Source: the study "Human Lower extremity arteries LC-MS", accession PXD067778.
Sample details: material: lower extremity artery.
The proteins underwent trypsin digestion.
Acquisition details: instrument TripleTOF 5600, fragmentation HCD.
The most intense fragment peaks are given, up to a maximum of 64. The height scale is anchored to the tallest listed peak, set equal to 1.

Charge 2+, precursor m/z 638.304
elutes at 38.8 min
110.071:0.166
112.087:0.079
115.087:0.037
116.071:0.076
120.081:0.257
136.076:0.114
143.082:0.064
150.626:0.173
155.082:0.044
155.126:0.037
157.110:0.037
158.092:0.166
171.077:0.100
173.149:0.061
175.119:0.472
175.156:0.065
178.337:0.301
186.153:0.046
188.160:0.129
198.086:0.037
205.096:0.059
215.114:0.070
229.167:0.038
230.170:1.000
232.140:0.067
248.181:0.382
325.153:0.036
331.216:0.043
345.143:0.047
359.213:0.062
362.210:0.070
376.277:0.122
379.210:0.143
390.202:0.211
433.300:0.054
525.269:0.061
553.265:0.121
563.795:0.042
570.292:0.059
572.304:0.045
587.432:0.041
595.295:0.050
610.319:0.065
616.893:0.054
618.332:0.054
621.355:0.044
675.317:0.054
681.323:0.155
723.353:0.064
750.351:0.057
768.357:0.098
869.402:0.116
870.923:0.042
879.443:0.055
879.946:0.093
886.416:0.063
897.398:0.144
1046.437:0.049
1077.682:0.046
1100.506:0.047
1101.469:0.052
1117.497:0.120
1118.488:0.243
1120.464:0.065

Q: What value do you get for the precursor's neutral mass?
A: 1274.593 Da; that is (m/z − 1.00728) times 2.

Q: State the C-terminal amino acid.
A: It is arginine (R).

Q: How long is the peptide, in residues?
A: Peptide length = 8 residues.

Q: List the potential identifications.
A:
#1 (+229.16)-C(+57.02)YQSEFGR [almost certain, 99%]

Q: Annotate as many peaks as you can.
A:
  112.087 imm. R-NH3
  120.081 imm. F
  136.076 imm. Y
  157.110 y(1)-H2O
  158.092 y(1)-NH3
  175.119 y(1)
  215.114 y(2)-NH3
  230.170 tag ion
  232.140 y(2)
  345.143 QSE internal
  362.210 a(1)
  379.210 y(3)
  390.202 b(1)
  525.269 a(2)
  553.265 b(2)
  681.323 b(3)
  723.353 y(6)
  750.351 b(4)-H2O
  768.357 b(4)
  869.402 a(5)
  886.416 y(7)
  897.398 b(5)